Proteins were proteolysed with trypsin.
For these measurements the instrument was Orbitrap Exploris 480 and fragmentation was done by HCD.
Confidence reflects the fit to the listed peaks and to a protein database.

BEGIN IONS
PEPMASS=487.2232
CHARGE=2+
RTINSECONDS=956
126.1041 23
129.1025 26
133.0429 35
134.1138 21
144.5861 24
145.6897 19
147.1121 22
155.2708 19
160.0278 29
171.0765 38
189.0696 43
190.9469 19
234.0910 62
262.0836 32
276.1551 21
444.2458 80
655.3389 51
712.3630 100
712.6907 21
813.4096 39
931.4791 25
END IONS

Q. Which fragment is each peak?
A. 147.1121 y1 +K | 276.1551 y2 +E | 444.2458 y4 +PA | 655.3389 y6 +PN | 712.3630 y7 +G | 813.4096 y8 +T | 262.0836 b2 +C(cam)T | 129.1025 y1-H2O | 133.0429 a1 | 234.0910 a2

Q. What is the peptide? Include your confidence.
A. C(cam)TGPNPAEK
ID confidence: very high
Other candidates: none

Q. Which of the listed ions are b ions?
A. b2.